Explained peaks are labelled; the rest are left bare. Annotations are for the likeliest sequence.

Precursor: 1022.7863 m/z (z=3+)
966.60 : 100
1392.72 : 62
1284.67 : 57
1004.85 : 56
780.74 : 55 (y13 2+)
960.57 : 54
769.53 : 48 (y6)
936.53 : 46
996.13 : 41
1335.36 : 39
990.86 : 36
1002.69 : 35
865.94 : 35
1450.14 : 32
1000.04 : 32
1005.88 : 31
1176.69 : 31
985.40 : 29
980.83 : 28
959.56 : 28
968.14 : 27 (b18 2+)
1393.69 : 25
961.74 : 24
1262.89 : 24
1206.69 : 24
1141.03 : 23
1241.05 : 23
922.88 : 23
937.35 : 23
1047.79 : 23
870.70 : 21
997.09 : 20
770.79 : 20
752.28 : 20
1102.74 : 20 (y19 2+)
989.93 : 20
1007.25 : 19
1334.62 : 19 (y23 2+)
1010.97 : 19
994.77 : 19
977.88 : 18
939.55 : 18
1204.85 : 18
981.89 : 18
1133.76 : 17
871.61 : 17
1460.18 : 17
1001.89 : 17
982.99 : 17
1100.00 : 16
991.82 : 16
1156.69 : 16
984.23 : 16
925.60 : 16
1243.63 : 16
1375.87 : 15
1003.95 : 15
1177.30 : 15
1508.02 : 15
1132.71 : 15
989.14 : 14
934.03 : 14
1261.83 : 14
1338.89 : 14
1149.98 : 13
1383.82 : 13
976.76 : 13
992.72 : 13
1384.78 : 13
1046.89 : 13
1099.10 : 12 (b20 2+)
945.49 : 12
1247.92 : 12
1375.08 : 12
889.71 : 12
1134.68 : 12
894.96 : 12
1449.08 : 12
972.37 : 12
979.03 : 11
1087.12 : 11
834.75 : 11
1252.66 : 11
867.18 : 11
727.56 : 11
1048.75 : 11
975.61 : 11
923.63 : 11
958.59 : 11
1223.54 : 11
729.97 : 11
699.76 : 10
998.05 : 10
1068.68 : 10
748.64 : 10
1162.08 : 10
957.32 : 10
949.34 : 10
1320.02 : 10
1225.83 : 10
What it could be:
* VALDTSEM(+15.99)EDDDGIGKLEDFTPM(+15.99)TNYK, probability 0.99
Chemical formula: C129H200N30O52S2; Calculated mass: 3065.3369 Da; Precursor error: +0.0 ppm; Cleavages seen: 6 of 26; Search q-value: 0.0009; Observed mass: 3065.337 Da; Residues the ladder does not order: V1-D4, T5-M8, E9-I14, G15-E18, D19-F20, P22-K27

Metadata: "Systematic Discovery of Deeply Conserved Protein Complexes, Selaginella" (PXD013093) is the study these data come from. Derived from Selaginella moellendorffii. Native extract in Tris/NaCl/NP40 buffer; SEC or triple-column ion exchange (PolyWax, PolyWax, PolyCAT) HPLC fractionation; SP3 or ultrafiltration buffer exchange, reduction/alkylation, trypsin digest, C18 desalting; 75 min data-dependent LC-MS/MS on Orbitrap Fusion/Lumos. Conditions of this sample: run type: fraction series; material: green tissue; extract: native protein extract, size exclusion chromatography; fraction: SEC fraction 03. Proteolytic enzyme: trypsin. The measurements were made on Orbitrap Fusion Lumos. The fragment scans are low resolution (about ±0.5 m/z).